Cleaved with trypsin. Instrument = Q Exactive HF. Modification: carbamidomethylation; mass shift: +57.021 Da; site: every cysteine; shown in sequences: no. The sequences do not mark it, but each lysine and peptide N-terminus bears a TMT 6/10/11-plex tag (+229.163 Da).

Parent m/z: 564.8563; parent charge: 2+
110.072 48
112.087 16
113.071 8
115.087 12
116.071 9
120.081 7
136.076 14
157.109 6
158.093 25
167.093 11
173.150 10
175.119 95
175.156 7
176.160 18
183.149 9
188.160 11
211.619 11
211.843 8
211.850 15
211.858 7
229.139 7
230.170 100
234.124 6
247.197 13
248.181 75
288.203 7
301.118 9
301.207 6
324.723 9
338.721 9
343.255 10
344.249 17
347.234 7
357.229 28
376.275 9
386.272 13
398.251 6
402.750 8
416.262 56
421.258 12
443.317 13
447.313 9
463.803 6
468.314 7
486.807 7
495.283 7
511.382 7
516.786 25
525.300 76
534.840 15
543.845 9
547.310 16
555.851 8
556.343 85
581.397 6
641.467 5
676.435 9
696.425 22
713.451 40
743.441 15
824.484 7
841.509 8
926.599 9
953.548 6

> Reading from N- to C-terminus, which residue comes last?
Arginine, i.e. R.

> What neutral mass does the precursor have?
Subtract 1.00728 from the m/z and multiply the result by 2: 1127.698 Da.

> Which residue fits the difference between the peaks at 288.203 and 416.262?
For a gap of 128.059, the match is glutamine (Q), with residue mass 128.059.

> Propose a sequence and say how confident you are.
1) RVLDQLR - 0.98

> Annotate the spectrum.
175.119: y1; 288.203: y2; 416.262: y3; 743.441: y6; 386.272: b1; 713.451: b4; 357.229: b4++; 841.509: b5; 421.258: b5++; 157.109: y1-H2O; 158.093: y1-NH3; 398.251: y3-H2O; 468.314: b2-NH3; 581.397: b3-NH3; 696.425: b4-NH3; 824.484: b5-NH3; 555.851: p-H2O++; 556.343: p-NH3++; 112.087: R-NH3 immonium; 230.170: cleaved tag

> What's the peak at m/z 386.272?
The peak at m/z 386.272 comes from b1, that is, the first residue (R), charge 1+.

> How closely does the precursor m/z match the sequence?
Calculated m/z 564.8562 implies an error of +0.2 ppm.

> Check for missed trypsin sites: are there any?
1, C-terminal to R1.